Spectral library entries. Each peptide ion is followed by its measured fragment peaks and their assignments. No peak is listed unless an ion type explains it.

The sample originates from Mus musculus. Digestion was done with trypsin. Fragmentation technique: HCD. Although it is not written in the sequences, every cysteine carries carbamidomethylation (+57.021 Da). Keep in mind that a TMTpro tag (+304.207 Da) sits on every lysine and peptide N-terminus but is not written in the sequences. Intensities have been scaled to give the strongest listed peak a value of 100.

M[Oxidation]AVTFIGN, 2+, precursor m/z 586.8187
120.0807 100 Imm-F
173.0556 32 y2-NH3
190.0822 30 y2
303.1659 9 y3
305.2141 5 tag ion
362.2051 9 internal TFI
452.2494 10 b1
459.2883 5 b2-CH4SO
523.2883 14 b2
558.3574 6 b3-CH4SO
594.3599 4 a3
622.3533 18 b3
659.4052 7 b4-CH4SO
705.3923 32 b4-H2O
723.4025 36 b4
806.4741 5 b5-CH4SO
842.4752 4 a5
852.4588 5 b5-H2O
870.4708 25 b5
983.5521 4 b6
Probability correct: 0.99

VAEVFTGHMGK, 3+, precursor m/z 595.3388
120.0807 30 Imm-F
305.2146 13 tag ion
388.7238 8 y4++
404.2826 11 b1
451.3201 100 y1
508.3413 41 y2
573.3174 8 b8++
604.3627 19 b3
639.3817 34 y3
703.4293 22 b4
833.4609 8 y5
850.4985 11 b5
951.5491 7 b6
1008.5661 18 b7
Probability correct: 0.99

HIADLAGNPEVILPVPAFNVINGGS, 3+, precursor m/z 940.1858
120.0811 9 Imm-F
141.1026 11 internal PA-CO
169.0975 17 internal PA
169.1339 10 internal PV-CO
172.0720 9 internal GN
197.1289 7 internal PV
199.1082 10 internal PE-CO
227.1031 41 internal PE
262.1193 7 internal FN
316.1260 6 y4-H2O
316.1664 14 internal PAF
326.1718 39 internal PEV
334.1366 6 y4
365.2192 5 internal PVPA
371.2155 33 b4++
427.7577 18 b5++
430.2102 29 internal PAFN
439.2564 9 internal PEVI
442.2748 17 b1
463.2765 17 b6++
491.7873 23 b7++
529.2784 36 internal PAFNV
548.8082 76 b8++
555.3593 10 b2
597.3365 14 b9++
626.3323 8 internal PVPAFN
626.3967 9 b3
642.3625 13 internal PAFNVI
653.3434 31 b10-NH3++
661.8555 100 b10++
702.8784 19 b11-NH3++
711.3903 75 b11++
741.4238 25 b4
759.4208 8 b12-NH3++
767.9332 33 b12++
824.4757 10 b13++
854.5085 17 b5
925.5455 26 b6
958.4672 9 y10-NH3
975.4918 25 y10
982.5670 17 b7
1068.6161 6 a8
1096.6091 90 b8
1171.6135 16 y12
1284.7000 7 y13
1421.7780 8 b11
1534.8628 8 b12
1647.9441 9 b13
Probability correct: 0.99

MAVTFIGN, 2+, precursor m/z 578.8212
120.0807 100 Imm-F
171.1127 4 internal AV
173.0556 25 y2-NH3
190.0821 21 y2
221.1281 4 internal TF-CO
233.1647 6 internal FI-CO
249.1229 2 internal TF
261.1600 3 internal FI
303.1659 9 y3
318.1814 3 internal FIG
436.2541 12 b1
479.2999 2 a2
507.2921 25 b2
606.3608 31 b3
689.3972 61 b4-H2O
707.4078 68 b4
826.4829 10 a5
836.4658 32 b5-H2O
854.4763 67 b5
939.5663 3 a6
967.5562 10 b6
1024.5803 9 b7
Probability correct: 0.99